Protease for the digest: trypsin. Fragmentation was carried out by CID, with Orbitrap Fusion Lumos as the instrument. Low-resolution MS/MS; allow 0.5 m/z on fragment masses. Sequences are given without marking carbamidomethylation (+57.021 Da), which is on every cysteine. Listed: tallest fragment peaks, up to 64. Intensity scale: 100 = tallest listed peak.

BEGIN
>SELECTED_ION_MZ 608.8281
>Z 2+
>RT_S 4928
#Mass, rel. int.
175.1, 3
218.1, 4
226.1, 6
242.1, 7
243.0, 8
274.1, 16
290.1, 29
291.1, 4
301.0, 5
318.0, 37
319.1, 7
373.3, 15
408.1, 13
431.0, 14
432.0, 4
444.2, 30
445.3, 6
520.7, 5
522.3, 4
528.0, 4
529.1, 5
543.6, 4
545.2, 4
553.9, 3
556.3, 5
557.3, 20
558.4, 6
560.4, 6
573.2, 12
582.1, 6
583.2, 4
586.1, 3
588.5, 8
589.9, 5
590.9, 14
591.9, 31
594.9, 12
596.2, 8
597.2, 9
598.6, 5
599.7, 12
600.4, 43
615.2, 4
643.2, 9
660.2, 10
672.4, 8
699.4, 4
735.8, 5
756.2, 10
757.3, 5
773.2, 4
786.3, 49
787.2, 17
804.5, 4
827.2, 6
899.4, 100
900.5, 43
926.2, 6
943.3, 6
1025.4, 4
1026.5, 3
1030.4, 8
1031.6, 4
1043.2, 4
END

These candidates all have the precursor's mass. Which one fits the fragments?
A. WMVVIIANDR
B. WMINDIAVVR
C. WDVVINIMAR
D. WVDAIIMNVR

Candidate B: WMINDIAVVR. Per candidate, the matched b and y ions number 6 for A, 15 for B, 2 for C and 5 for D.

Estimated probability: 0.99
Peak annotations: 899.4 y8, 786.3 y7, 900.5 y8 iso1, 318.0 b2, 444.2 y4, 290.1 a2, 557.3 y5, 787.2 y7 iso1, 274.1 y2, 373.3 y3, 431.0 b3, 599.7 precursor-H2O^2+, 756.2 b6-NH3, 660.2 b5, 643.2 b5-NH3, 1030.4 y9, 672.4 y6, 558.4 y5 iso1, 943.3 b8, 445.3 y4 iso1, 757.3 b6-NH3 iso1, 1025.4 b9-NH3, 545.2 b4, 1031.6 y9 iso1, 432.0 b3 iso1, 773.2 b6, 175.1 y1, 1026.5 b9-NH3 iso1